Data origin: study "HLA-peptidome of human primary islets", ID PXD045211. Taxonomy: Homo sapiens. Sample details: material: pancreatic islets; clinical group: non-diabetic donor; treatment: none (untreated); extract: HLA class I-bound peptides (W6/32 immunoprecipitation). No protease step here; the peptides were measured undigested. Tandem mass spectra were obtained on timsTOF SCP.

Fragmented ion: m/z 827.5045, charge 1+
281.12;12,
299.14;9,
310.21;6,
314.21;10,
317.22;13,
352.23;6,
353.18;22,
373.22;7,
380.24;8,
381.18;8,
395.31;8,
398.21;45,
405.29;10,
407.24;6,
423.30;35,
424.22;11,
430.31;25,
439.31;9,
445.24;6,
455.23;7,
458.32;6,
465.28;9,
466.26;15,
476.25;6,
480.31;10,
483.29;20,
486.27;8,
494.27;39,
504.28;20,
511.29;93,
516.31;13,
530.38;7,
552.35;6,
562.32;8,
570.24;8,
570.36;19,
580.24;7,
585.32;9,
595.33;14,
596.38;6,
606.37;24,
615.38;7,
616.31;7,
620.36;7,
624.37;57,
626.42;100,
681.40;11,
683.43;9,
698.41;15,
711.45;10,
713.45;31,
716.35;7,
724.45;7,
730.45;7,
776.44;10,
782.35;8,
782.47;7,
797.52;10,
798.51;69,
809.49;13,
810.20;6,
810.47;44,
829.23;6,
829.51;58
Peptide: NSPVLIGK
Certainty: very high, 99%
Other possibilities: none
Modifications: none | Chemical formula: C37H66N10O11 | Theoretical neutral mass: 826.4913 Da | Precursor error: +7.2 ppm | Share of listed intensity explained: 53% | Bond coverage: 7 of 7 | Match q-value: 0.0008 | Species: Homo sapiens | Observed mass: 826.497 Da
Fragment assignments: 626.42 (y6); 511.29 (b5); 624.37 (b6); 398.21 (b4); 810.47 (parent-NH3); 494.27 (b5-NH3); 423.30 (int. PVLI); 713.45 (y7); 430.31 (y4); 606.37 (b6-H2O); 483.29 (a5); 317.22 (y3); 809.49 (parent-H2O); 681.40 (b7); 480.31 (int. PVLIG); 299.14 (b3); 381.18 (b4-NH3); 596.38 (a6); 310.21 (int. PVL)